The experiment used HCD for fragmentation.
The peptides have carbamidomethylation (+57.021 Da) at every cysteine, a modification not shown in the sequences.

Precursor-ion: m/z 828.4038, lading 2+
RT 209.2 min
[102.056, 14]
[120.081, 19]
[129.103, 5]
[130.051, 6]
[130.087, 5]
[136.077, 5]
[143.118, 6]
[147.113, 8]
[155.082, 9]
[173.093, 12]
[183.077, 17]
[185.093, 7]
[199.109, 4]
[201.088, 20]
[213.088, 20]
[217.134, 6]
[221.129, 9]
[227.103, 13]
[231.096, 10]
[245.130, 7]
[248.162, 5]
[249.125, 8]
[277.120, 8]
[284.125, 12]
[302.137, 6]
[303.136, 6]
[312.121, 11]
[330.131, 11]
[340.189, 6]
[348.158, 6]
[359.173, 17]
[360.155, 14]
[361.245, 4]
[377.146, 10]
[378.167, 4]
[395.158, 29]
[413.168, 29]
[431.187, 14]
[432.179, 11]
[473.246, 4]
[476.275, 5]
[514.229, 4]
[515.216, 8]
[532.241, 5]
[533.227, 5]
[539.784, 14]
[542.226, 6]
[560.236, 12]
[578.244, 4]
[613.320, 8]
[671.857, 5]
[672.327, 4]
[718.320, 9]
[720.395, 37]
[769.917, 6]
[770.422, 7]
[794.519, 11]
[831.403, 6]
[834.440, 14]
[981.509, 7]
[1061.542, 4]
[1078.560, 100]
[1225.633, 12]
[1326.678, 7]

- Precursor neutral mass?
  Using (m/z − 1.00728) × 2, the mass is 1654.793 Da.

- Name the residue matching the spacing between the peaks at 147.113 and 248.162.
  A difference of 101.049 is observed; it matches threonine (T), residue mass 101.048.

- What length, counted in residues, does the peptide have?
  The peptide is 14 residues long.

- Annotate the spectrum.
  147.113 is y1 | 248.162 is y2 | 361.245 is y3 | 476.275 is y4 | 720.395 is y6 | 834.440 is y7 | 981.509 is y8 | 1078.560 is y9 | 539.784 is y9++ | 1225.633 is y10 | 613.320 is y10++ | 1326.678 is y11 | 201.088 is b2 | 330.131 is b3 | 578.244 is b5 | 129.103 is y1-H2O | 130.087 is y1-NH3 | 1061.542 is y9-NH3 | 183.077 is b2-H2O | 312.121 is b3-H2O | 413.168 is b4-H2O | 560.236 is b5-H2O | 102.056 is a1 | 173.093 is a2 | 302.137 is a3 | 213.088 is int(ET-H2O) | 217.134 is int(FP-CO) | 221.129 is int(TF-CO) | 231.096 is int(ET) | 245.130 is int(FP) | 249.125 is int(TF) | 359.173 is int(PFN) | 360.155 is int(PFD) | 378.167 is int(ETF) | 718.320 is int(PFNPFD) | 120.081 is F immonium

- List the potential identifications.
  Q(deam)AETFPFNPFDLTK (very strong)

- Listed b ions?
  b2, b3 and b5.